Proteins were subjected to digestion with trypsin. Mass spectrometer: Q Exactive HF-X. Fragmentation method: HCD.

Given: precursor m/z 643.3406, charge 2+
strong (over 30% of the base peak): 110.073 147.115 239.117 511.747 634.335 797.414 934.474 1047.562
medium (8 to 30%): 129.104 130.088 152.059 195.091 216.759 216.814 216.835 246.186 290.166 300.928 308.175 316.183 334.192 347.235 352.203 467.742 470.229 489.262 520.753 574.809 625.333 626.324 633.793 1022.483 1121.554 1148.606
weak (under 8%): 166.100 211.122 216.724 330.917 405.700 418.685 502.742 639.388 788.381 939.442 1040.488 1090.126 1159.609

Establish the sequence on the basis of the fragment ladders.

The 2+ precursor ion, m/z 643.3406, has neutral mass 1284.667 Da.

The y series goes from the C-terminus, and its starting value is water plus a proton (19.018):
y1 147.115: +128.097 = K
y2 246.186: +99.071 = V
y3 347.235: +101.049 = T
y? 797.414: +450.179 = residues not identified by this step
y? 934.474: +137.060 = H
y? 1047.562: +113.088 = L/I
y? 1148.606: +101.044 = T
Whole peptide (MH+) minus the last y ion: 137.07 = H

b series | from N-terminus | start H+ (1.007):
b2 239.117: +238.110 = possibly H + T
b3 352.203: +113.086 = L/I
b4 489.262: +137.059 = H
b? 939.442: +450.180 = residues not identified by this step
b? 1040.488: +101.046 = T
From the end of the b ladder to the whole peptide (MH+, less water): 227.18 = possibly K + V

From these steps alone: HTLH[gap 450.180]TVK. L = Leu or Ile.

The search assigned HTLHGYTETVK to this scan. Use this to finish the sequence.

450.180 Da is GYTE, whose residues add up to 450.175.
Its calculated mass is 1284.646 Da, and the precursor gives 1284.667.

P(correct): 0.99
Explained peaks: imm(H) = 110.073; y1-H2O+ = 129.104; y1-NH3+ = 130.088; y1+ = 147.115; internal HG = 195.091; a2+ = 211.122; b2+ = 239.117; y2+ = 246.186; internal LHG = 308.175; b3-H2O+ = 334.192; y3+ = 347.235; b3+ = 352.203; b7++ = 405.700; y8++ = 467.742; b8++ = 470.229; b4+ = 489.262; b9-H2O++ = 511.747; b9++ = 520.753; y10++ = 574.809; precursor-H2O++ = 634.335; y7+ = 797.414; y8+ = 934.474; b8+ = 939.442; b9-H2O+ = 1022.483; b9+ = 1040.488; y9+ = 1047.562; b10-H2O+ = 1121.554; y10+ = 1148.606